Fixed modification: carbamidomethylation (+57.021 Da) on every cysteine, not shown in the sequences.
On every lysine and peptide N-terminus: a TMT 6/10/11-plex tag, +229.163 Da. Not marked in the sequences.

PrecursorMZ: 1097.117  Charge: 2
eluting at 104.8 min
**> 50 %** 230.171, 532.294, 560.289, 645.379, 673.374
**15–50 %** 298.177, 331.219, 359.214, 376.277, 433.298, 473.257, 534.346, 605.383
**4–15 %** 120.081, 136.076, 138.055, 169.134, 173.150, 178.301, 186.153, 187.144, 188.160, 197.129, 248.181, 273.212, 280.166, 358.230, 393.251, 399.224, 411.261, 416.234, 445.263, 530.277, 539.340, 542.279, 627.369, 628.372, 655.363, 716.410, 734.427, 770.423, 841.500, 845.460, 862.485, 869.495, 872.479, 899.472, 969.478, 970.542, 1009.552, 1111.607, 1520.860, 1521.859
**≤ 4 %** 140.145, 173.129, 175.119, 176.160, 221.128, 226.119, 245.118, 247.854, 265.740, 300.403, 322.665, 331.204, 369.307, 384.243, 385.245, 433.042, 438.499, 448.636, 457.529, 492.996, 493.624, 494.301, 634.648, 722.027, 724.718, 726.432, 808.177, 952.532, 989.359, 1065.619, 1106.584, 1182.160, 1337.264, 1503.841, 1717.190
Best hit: EGGSIPVTLTFQEATGK
Confidence in the match: high
Modified residues: only the fixed ones; Calculated monoisotopic mass: 2192.2094 Da; Protein's organism: Mus musculus
Interpreted peaks:
376.277 y1 +K
433.298 y2 +G
534.346 y3 +T
605.383 y4 +A
734.427 y5 +E
862.485 y6 +Q
1009.552 y7 +F
1520.860 y12
359.214 b1 +E
416.234 b2 +G
473.257 b3 +G
560.289 b4 +S
673.374 b5 +I
770.423 b6 +P
869.495 b7 +V
970.542 b8 +T
716.410 y5-H2O
845.460 y6-NH3
1503.841 y12-NH3
542.279 b4-H2O
655.363 b5-H2O
952.532 b8-H2O
1065.619 b9-H2O
331.219 a1
445.263 a3
532.294 a4
645.379 a5
841.500 a7
169.134 int PV-CO
197.129 int PV
280.166 int SIP-H2O
298.177 int SIP
411.261 int IPVT
120.081 imm F
230.171 tag ion
1521.859 y12 13C

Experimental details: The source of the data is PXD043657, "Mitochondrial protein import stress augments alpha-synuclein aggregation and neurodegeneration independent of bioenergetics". Sample origin: Mus musculus. Experimental condition: material: spinal cord, Triton X-100 insoluble fraction; extract: 0.5% Triton X-100 insoluble fraction. Protein cleavage by trypsin. Spectrometer: Orbitrap Fusion Lumos.